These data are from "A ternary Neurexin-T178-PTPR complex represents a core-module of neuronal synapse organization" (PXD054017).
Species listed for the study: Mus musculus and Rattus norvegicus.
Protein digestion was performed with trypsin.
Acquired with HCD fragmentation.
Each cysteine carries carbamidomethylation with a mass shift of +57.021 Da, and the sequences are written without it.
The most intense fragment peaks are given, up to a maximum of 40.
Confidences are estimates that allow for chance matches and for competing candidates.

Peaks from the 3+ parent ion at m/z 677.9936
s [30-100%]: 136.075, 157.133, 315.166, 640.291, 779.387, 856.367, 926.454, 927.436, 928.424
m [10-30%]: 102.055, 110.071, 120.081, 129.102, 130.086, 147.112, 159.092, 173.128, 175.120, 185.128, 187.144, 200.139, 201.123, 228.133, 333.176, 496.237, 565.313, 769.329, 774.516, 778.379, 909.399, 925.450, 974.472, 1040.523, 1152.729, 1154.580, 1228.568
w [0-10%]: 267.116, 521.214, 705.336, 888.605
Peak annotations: 147.112 y1 +K; 333.176 y3 +GE; 496.237 y4 +Y; 640.291 y6 +GS; 769.329 y7 +E; 856.367 y8 +S; 1228.568 y12; 185.128 b2 +AL; 705.336 b6; 129.102 y1-H2O; 130.086 y1-NH3; 315.166 y3-H2O; 909.399 y9-H2O; 974.472 b9-H2O; 157.133 a2; 521.214 GWNY internal; 102.055 E immonium; 136.075 Y immonium; 159.092 W immonium
Best hit: ALGWNYVSTLASEGSYGEK, probability 99%
Monoisotopic mass: 2030.9585 Da
Cleavages seen: 9 of 18
Observed mass: 2030.959 Da
Stretches of unproven order: A1-L2, G3-Y6, S8-A11, G14-S15, G17-E18